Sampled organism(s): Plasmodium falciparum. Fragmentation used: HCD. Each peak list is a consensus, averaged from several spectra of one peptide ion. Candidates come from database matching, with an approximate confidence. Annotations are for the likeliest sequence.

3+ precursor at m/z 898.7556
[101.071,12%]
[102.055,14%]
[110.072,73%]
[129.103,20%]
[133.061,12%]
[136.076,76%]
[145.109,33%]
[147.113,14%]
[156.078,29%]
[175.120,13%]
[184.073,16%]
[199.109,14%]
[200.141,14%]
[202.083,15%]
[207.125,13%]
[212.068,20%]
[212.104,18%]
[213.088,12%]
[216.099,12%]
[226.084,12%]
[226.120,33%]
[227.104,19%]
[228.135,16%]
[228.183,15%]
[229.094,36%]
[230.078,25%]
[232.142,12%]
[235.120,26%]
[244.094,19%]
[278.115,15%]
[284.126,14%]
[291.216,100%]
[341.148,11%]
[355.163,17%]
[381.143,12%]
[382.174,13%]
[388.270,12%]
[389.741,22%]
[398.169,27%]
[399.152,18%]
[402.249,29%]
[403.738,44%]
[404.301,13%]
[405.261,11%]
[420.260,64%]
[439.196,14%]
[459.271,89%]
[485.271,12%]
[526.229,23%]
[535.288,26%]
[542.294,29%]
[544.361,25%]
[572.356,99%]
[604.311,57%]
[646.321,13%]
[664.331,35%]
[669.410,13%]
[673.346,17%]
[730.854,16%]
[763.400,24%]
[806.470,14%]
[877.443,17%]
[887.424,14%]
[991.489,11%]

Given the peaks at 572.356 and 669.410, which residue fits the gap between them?
Difference 97.054, in line with proline (P) (residue mass 97.053).

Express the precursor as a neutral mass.
Computed: 2693.245 Da. Method: (m/z − 1.00728) × 3.

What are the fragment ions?
y1 at 291.216; y2 at 420.260; y3 at 535.288; y4 at 664.331; y5 at 763.400; y6 at 877.443; y7 at 991.489; b1 at 232.142; b3 at 459.271; b4 at 572.356; b5 at 669.410; b6 at 806.470; b6 2+ at 403.738; b7 2+ at 485.271; b8 2+ at 542.294; b10 2+ at 673.346; b11 2+ at 730.854; y2-H2O at 402.249; y4-H2O at 646.321; a4 at 544.361; LN-CO internal at 200.141; PH-CO internal at 207.125; EN-CO internal at 216.099; EN-H2O internal at 226.084; LN internal at 228.135; NN internal at 229.094; PH internal at 235.120; EN internal at 244.094; YN internal at 278.115; imm E at 102.055; imm H at 110.072; imm Y at 136.076; intact tag at 145.109

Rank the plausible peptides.
[+144.1021]-SLNIPHYNFDDENNNVEDEK[+144.1021] (prob. 0.99)

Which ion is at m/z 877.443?
m/z 877.443, ion y6, the last 6 residues (NVEDEK), charge 1+.